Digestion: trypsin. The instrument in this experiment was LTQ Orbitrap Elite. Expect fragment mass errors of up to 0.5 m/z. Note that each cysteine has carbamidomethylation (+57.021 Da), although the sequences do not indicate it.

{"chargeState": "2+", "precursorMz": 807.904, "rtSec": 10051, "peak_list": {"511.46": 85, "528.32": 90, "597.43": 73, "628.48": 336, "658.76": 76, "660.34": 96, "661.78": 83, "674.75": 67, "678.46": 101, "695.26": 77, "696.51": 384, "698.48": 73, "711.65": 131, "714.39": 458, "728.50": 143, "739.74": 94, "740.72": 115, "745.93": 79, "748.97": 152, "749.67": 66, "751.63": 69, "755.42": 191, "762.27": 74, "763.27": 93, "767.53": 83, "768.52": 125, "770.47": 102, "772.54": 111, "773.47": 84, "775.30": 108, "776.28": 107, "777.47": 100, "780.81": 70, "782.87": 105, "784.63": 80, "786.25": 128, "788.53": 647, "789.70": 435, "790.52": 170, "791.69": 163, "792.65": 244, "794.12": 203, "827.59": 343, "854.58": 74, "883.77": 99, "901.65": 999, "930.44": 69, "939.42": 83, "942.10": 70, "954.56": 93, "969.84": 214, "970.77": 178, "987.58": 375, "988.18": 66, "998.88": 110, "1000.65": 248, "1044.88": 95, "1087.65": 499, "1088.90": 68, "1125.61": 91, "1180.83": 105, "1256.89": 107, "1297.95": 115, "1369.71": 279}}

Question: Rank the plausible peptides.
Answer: {"DTTPLSVLCGPDIQV": "very high"}

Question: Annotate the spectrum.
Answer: 628.48: y6, 788.53: y7, 901.65: y8, 1000.65: y9, 1087.65: y10, 1297.95: y12, 528.32: b5, 714.39: b7, 827.59: b8, 987.58: b9, 1369.71: b13, 770.47: y7-H2O, 597.43: b6-H2O, 696.51: b7-H2O

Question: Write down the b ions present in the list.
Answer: b5, b7, b8, b9 and b13.

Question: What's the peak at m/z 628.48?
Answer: m/z 628.48 corresponds to y6, i.e. the last 6 residues (GPDIQV), charge 1+.

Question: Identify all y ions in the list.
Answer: y6, y7, y8, y9, y10 and y12.

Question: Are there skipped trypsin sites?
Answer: None.